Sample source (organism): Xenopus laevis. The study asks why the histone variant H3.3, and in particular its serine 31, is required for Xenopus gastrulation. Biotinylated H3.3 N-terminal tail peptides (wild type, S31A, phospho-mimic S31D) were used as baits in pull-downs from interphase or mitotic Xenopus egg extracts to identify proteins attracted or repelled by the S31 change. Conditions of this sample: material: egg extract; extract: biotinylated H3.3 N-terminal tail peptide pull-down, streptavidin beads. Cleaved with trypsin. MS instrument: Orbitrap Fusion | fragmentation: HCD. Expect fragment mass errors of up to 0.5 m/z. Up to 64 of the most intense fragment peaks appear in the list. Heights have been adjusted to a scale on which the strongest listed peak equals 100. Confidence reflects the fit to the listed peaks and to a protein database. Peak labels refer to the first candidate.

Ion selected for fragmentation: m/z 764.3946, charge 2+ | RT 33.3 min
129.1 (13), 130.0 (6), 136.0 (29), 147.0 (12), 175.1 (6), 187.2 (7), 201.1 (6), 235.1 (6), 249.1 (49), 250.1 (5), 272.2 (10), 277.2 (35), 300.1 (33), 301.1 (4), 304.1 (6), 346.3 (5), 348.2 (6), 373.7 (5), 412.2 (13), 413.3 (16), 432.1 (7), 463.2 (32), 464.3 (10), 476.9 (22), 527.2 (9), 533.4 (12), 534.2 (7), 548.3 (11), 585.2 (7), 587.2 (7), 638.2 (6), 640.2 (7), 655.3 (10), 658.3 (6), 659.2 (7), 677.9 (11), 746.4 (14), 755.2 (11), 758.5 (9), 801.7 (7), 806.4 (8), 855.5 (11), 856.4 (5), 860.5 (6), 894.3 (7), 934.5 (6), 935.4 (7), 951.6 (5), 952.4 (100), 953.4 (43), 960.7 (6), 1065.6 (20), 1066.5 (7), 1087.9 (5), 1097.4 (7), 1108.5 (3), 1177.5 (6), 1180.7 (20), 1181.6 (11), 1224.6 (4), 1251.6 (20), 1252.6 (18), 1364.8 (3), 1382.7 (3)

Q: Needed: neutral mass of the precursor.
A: The neutral mass is 1526.775 Da, from (m/z − 1.00728) × 2.

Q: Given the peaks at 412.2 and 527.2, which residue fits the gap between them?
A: The difference is 115.0, which corresponds to aspartate (D), residue mass 115.0.

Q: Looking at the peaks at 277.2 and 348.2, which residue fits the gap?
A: Gap: 71.0 | Match: alanine (A) | Residue mass: 71.0

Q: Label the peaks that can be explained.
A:
y(1)+	147.0
y(3)+	412.2
y(4)+	527.2
y(5)+	655.3
y(7)+	855.5
y(8)+	952.4
y(8)++	476.9
y(9)+	1065.6
y(9)++	533.4
y(10)+	1180.7
y(11)+	1251.6
b(2)+	277.2
b(3)+	348.2
b(4)+	463.2
y(1)-H2O+	129.1
y(5)-NH3+	638.2
y(8)-H2O+	934.5
y(8)-NH3+	935.4
a(2)+	249.1
a(5)+	548.3
a(7)+	746.4
precursor-H2O++	755.2
b(4)+ M+1	464.3
y(7)+ M+1	856.4
y(8)+ M+1	953.4
y(9)+ M+1	1066.5
y(10)+ M+1	1181.6
y(11)+ M+1	1252.6

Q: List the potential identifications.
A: YLADLPTVQDHQK
P(correct): 99%

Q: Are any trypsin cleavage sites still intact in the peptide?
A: No missed sites.

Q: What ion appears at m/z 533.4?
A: m/z: 533.4 | Ion: y(9)++ | Description: the last 9 residues (LPTVQDHQK), charge 2+

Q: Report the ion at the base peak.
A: The identity of the m/z 952.4 peak is y(8)+: the last 8 residues (PTVQDHQK), charge 1+.